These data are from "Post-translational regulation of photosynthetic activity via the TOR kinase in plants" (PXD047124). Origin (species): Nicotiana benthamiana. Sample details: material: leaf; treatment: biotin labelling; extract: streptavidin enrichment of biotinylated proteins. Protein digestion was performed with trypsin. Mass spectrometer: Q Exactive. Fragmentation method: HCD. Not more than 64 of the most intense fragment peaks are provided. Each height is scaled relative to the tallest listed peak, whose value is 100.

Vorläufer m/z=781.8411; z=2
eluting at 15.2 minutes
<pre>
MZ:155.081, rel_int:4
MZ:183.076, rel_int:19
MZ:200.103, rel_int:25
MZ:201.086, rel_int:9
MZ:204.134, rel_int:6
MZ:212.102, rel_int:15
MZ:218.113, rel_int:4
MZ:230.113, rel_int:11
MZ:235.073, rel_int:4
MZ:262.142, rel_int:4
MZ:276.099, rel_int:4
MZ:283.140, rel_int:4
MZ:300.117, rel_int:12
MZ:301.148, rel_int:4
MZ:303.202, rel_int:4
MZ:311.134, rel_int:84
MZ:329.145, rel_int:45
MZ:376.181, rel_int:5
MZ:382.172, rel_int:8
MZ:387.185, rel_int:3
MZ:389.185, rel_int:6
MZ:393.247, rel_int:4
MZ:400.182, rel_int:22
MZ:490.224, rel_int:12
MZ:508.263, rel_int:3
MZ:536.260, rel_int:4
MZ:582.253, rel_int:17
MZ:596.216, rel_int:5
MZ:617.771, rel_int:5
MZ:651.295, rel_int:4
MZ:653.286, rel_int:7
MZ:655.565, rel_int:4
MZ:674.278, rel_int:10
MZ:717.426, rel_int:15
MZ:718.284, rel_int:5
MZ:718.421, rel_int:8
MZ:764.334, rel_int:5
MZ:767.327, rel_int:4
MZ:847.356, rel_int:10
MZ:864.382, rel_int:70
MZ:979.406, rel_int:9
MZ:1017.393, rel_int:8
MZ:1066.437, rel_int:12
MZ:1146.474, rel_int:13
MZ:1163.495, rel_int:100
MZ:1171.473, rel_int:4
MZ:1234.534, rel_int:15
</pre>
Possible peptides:
#1 (+42.01)-GTQAPSDPNYNNDK - 99%
PTMs: acetylation on the N-terminus
Molecular formula: C64H95N19O27
Calculated monoisotopic mass: 1561.6645 Da
Explained intensity: 84%
Bond coverage: 11 of 13
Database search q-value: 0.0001
Fragment annotation:
mz,ion
1163.495,y10
311.134,b3-H2O
864.382,y7
329.145,b3
200.103,int QA
400.182,b4
183.076,b2-H2O
582.253,y10++
212.102,int PN
1234.534,y11
1146.474,y10-NH3
490.224,y4
1066.437,y9
300.117,int PSD
230.113,int TQ
674.278,int PSDPNY
847.356,y7-NH3
979.406,y8
201.086,b2
382.172,b4-H2O
653.286,y5
617.771,y11++
376.181,y3
767.327,y6
301.148,a3
262.142,y2